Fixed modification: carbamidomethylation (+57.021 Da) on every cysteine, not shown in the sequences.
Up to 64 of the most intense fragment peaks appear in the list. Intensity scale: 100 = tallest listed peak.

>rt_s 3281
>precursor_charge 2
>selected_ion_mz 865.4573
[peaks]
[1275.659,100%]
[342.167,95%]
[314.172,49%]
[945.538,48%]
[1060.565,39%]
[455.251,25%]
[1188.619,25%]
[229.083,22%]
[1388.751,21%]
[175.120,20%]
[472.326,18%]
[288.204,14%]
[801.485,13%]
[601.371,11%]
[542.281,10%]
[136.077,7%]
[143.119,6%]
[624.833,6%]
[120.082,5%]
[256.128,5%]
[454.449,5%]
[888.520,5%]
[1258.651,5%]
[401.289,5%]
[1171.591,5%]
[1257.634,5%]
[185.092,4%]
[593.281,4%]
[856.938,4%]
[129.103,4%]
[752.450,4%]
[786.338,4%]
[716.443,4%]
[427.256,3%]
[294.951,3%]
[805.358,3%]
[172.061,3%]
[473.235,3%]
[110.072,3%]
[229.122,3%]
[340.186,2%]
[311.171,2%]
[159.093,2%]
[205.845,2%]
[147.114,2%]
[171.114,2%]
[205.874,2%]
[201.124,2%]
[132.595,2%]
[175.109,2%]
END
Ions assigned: 175.120 = y(1)+ +R | 288.204 = y(2)+ +L | 401.289 = y(3)+ +L | 472.326 = y(4)+ +A | 601.371 = y(5)+ +E | 801.485 = y(7)+ +SL | 888.520 = y(8)+ +S | 945.538 = y(9)+ +G | 1060.565 = y(10)+ +D | 1188.619 = y(11)+ +Q | 1275.659 = y(12)+ +S | 1388.751 = y(13)+ +I | 172.061 = b(1)+ +(+42.01)-E | 229.083 = b(2)+ +G | 342.167 = b(3)+ +L | 455.251 = b(4)+ +I | 542.281 = b(5)+ +S | 1171.591 = y(11)-NH3+ | 1257.634 = y(12)-H2O+ | 314.172 = a(3)+ | 427.256 = a(4)+ | 856.938 = precursor-NH3++ | 143.119 = int. GL-CO | 171.114 = int. GL | 201.124 = int. IS
Sequence: (+42.01)-EGLISQDGSSLEALLR
Probability: 99%
PTMs: acetylation on the N-terminus; Elemental formula: C73H124N20O28; Theoretical neutral mass: 1728.8894 Da; Precursor mass error: +6.2 ppm; Matched intensity: 86%; Backbone bonds with an ion: 14 of 15; Residues whose order the peaks leave open: S10-L11

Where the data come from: Source species: Homo sapiens. The proteins were cleaved with trypsin. Ions fragmented via HCD.